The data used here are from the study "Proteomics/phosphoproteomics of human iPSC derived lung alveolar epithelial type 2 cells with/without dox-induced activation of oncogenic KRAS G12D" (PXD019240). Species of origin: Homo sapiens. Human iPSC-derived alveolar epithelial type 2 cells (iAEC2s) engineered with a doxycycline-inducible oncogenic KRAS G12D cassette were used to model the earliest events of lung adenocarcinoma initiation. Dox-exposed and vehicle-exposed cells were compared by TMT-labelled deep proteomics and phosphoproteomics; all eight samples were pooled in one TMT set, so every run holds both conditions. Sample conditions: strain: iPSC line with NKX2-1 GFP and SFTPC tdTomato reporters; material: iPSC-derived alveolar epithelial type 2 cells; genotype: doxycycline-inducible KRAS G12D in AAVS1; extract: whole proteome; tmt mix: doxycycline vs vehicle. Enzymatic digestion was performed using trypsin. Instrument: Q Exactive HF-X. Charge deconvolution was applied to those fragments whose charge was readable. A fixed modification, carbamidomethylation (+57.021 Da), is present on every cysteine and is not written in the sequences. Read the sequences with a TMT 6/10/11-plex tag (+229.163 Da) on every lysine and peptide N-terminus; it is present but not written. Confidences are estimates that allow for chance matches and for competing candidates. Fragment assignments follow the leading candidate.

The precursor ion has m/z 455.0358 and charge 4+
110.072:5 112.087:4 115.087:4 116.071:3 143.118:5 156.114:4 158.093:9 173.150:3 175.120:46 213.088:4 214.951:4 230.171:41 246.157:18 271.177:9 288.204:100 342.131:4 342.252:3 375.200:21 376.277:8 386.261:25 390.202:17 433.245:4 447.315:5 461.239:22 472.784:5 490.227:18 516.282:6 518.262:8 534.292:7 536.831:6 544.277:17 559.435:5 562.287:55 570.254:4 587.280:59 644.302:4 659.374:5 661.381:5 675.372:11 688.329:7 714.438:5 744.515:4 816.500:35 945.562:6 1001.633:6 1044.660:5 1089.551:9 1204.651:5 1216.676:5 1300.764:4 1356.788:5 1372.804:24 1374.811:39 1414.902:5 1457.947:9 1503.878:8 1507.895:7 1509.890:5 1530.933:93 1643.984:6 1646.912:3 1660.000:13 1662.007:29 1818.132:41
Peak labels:
ion	m/z
y2	288.204
y1	175.120
whole tag	230.171
b3	816.500
y1-NH3	158.093
y2-NH3	271.177
y6	1001.633
int. DQIK	714.438
a1	559.435
b4^2+	472.784
b6	1414.902
imm. R-NH3	112.087
Best candidate: KNDQIKDLR [99%]
Mods: only the fixed ones | Formula: C71[13C]12H144N19[15N]3O22 | Mass error: +0.1 ppm | Intensity explained: 28% | Backbone bonds with an ion: 5 of 8 | Source protein: Leucine zipper transcription factor-like protein 1 (LZTFL1, Q9NQ48) | Protein's organism: Homo sapiens | Precursor neutral mass: 1816.114 Da